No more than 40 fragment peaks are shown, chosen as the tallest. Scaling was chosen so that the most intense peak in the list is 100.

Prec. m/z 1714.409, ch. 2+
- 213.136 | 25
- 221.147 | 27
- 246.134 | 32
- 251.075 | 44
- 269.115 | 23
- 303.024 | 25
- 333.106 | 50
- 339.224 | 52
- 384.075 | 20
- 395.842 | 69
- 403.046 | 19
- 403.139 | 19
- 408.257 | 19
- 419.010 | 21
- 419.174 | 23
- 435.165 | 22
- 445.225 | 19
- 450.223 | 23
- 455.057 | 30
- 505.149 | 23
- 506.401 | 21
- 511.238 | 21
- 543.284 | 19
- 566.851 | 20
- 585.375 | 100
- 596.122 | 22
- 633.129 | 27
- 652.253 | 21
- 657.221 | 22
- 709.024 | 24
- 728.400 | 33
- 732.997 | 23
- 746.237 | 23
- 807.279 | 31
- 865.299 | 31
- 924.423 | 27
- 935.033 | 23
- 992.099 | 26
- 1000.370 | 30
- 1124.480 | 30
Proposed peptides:
1. [Acetyl]-SDLLPLATYSLNVEPYTPVPAIDVTMPITVR - 60%
Measured neutral mass: 3426.803 Da
Peak labels: 585.38 -> y5

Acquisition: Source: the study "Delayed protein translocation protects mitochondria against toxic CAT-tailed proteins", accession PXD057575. The sample was prepared from Saccharomyces cerevisiae. GFP-Trap magnetic bead immunoprecipitation of NS-mtGFP from yeast lysates, two-step on-bead trypsin digest, C18 stage tips; nano-LC (Acclaim PepMap C18, 50 cm, 360 min gradient) on Impact II Q-TOF, data-dependent MS/MS. Recorded for this sample: material: cells; treatment: GFP-Trap pull-down of NS-mtGFP; medium: SLac-Ura with 0.5% galactose; time: 20 h growth; extract: on-bead tryptic digest. The digest was prepared with trypsin. Instrument | impact II. The peak lists were processed by MaxQuant, which moves fragments of known charge to their 1+ m/z.